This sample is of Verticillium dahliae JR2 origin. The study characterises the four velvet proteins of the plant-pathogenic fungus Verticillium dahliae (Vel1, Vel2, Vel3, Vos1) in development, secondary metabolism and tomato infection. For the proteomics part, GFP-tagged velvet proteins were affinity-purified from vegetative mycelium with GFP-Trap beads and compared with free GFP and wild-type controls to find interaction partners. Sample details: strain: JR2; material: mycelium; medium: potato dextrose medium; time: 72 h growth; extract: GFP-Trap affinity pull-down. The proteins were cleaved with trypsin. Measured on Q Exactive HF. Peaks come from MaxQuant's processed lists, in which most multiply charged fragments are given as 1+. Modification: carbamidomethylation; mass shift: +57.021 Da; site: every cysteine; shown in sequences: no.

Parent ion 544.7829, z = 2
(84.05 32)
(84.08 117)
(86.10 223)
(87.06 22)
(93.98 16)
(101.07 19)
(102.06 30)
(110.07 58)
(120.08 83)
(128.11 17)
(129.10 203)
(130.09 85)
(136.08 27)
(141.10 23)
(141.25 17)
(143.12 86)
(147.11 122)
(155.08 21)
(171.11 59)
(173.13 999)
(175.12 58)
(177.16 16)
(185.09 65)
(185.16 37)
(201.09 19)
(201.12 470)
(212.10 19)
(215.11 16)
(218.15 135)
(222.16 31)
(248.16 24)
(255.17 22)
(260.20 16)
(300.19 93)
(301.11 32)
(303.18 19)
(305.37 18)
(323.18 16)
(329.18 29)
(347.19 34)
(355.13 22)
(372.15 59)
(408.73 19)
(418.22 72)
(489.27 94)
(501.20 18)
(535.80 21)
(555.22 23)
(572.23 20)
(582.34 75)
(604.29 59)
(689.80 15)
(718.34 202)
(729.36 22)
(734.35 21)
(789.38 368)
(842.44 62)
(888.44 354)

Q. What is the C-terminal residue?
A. Arginine (R).

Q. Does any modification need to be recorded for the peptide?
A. No modifications to list.

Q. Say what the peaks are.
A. 175.12: y1 +R; 303.18: y2 +Q; 789.38: y6; 888.44: y7 +V; 201.12: b2 +TV; 300.19: b3 +V; 173.13: a2; 84.05: imm E-H2O; 86.10: imm L/I; 101.07: imm Q; 102.06: imm E

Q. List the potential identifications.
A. {"TVVEELDQR": "90%"}

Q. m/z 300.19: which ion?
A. The peak at m/z 300.19 belongs to b3, i.e. the first 3 residues (TVV), charge 1+.

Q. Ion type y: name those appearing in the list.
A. y1, y2, y6 and y7.

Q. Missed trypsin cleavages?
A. Zero.